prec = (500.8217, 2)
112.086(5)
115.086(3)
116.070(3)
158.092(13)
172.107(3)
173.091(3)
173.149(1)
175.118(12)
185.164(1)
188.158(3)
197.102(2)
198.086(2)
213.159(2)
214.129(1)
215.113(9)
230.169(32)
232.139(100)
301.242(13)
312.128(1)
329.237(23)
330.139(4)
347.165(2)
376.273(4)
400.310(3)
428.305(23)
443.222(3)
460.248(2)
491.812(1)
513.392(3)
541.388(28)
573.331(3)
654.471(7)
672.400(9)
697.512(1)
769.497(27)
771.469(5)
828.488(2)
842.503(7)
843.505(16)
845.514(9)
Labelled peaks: 175.118 (y1+); 232.139 (y2+); 347.165 (y3+); 460.248 (y4+); 573.331 (y5+); 672.400 (y6+); 329.237 (b1+); 428.305 (b2+); 541.388 (b3+); 654.471 (b4+); 769.497 (b5+); 158.092 (y1-NH3+); 214.129 (y2-H2O+); 215.113 (y2-NH3+); 330.139 (y3-NH3+); 443.222 (y4-NH3+); 301.242 (a1+); 400.310 (a2+); 513.392 (a3+); 491.812 (prec-H2O++); 185.164 (int. VL-CO); 213.159 (int. VL); 112.086 (R-NH3 immonium); 230.169 (intact tag)
Putative peptide: (+229.16)-VVLLDGR 0.99
Formula: C42[13C]4H82N11[15N]O12
Bonds covered: 6 of 6
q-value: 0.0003
Source protein: Tektin (CHLREDRAFT_24358, A8J8F6)
Protein's organism: Chlamydomonas reinhardtii

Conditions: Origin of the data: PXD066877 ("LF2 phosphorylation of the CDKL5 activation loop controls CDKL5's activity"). The sample derives from Chlamydomonas reinhardtii. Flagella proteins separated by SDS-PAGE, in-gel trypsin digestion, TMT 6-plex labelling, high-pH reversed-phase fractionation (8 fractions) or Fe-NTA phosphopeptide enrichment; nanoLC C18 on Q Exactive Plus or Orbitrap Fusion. Recorded for this sample: method: TMT 6-plex, Q Exactive Plus. Protease for the digest: trypsin. Peptides were fragmented with HCD.